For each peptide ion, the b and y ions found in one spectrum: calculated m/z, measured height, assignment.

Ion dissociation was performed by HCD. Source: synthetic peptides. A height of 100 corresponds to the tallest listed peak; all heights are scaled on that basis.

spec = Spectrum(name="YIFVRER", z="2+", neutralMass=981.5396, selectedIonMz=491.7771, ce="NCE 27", mz_values=np.array([819.484,808.435,706.399,679.393,559.331,460.263,424.223,410.245,353.703,304.162,280.169,277.155,175.119]), intensity_values=np.array([3,78,68,13,14,18,10,21,35,10,2,47,100]), annotation=["y6","b6","y5","b5","y4","y3","b3","y6^2","y5^2","y2","y4^2","b2","y1"])

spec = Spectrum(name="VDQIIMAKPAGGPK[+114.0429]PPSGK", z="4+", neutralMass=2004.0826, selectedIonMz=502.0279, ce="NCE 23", mz_values=np.array([1106.595,831.972,775.430,771.407,727.410,718.888,653.367,636.012,617.849,597.670,591.321,569.329,554.984,553.801,517.289,507.613,485.272,479.594,469.756,456.245,441.246,412.735,388.219,343.161,243.140,215.103,147.113]), intensity_values=np.array([5,24,61,5,10,52,21,51,8,30,3,8,17,12,13,27,100,8,3,15,7,20,10,23,28,32,2]), annotation=["y11","y16^2","y15^2","b7","y6","y14^2","y13^2","y18^3","y12^2","y17^3","b12^2","b5","y16^3","y11^2","y15^3","b14^3","y5","y14^3","y9^2","b4","y8^2","y7^2","y4","b3","y5^2","b2","y1"])

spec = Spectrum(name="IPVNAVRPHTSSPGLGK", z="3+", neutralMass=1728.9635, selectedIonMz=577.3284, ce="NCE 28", mz_values=np.array([980.516,808.947,792.436,763.926,760.421,710.886,707.383,653.865,645.357,618.346,568.812,471.293,310.213,211.144,204.134,147.113]), intensity_values=np.array([2,53,2,4,73,100,11,20,4,11,4,7,2,16,9,7]), annotation=["y10","y16^2","b16^2","b15^2","y15^2","y14^2","b14^2","y13^2","y7","y12^2","y11^2","y5","b3","b2","y2","y1"])

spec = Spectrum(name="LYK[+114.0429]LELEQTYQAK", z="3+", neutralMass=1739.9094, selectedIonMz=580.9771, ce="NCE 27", mz_values=np.array([1232.652,1222.631,1131.604,1109.547,1003.546,980.505,874.503,867.421,814.420,797.909,761.419,738.378,732.888,632.377,616.830,611.819,610.320,566.306,519.293,509.272,502.277,490.756,437.755,434.214,381.213,369.693,346.208,316.692,305.663,277.155,218.150,147.113]), intensity_values=np.array([1,8,2,14,14,20,35,46,30,1,60,94,68,16,3,3,100,3,32,51,11,4,6,6,7,7,18,1,4,21,22,10]), annotation=["b9","y10","b8","y9","b7","y8","b6","y7","y12^2","b12^2","b5","y6","y11^2","b4","b9^2","y10^2","y5","b8^2","b3","y4","b7^2","y8^2","b6^2","y7^2","b5^2","y6^2","y3","b4^2","y5^2","b2","y2","y1"])

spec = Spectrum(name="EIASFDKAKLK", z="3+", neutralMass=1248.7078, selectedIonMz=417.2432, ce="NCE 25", mz_values=np.array([849.519,702.451,587.424,560.840,552.308,504.298,468.779,459.329,425.263,388.292,351.729,294.216,260.197,243.134,147.113]), intensity_values=np.array([2,3,2,2,1,100,61,3,26,1,6,5,4,3,11]), annotation=["y7","y6","y5","y10^2","b10^2","y9^2","y8^2","y4","y7^2","y3","y6^2","y5^2","y2","b2","y1"])

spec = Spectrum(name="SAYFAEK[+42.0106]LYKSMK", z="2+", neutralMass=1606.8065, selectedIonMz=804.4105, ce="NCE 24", mz_values=np.array([1461.708,1449.745,1330.668,1286.681,1243.636,1139.613,1115.541,1068.576,952.477,939.533,839.393,769.428,760.895,725.376,669.288,665.838,656.344,643.844,622.322,570.310,540.245,493.280,469.208,365.185,322.140,278.153,159.076,147.113]), intensity_values=np.array([10,6,14,38,3,66,12,44,16,30,17,24,9,100,6,2,29,57,4,13,9,21,13,52,51,13,4,21]), annotation=["b12","y11","b11","y10","b10","y9","b9","y8","b8","y7","b7","y6","y12^2","y11^2","b6","b11^2","y5","y10^2","b10^2","y9^2","b5","y4","b4","y3","b3","y2","b2","y1"])

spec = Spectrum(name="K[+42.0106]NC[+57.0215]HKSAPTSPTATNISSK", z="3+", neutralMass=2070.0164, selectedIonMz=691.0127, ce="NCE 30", mz_values=np.array([1203.622,1153.542,1106.569,1005.521,962.963,918.489,893.941,868.409,821.436,819.389,720.389,710.340,676.325,649.352,602.314,582.245,577.275,548.304,533.759,503.264,483.235,459.748,434.708,321.177,285.156,234.145,147.113]), intensity_values=np.array([15,20,11,32,4,100,12,41,33,6,22,5,5,20,26,11,33,4,20,5,7,75,29,18,6,12,7]), annotation=["y12","b10","y11","y10","b18^2","y9","y17^2","b7","y8","b15^2","y7","b5","b12^2","y6","y12^2","b4","b10^2","y5","b9^2","y10^2","b8^2","y9^2","b7^2","y3","b2","y2","y1"])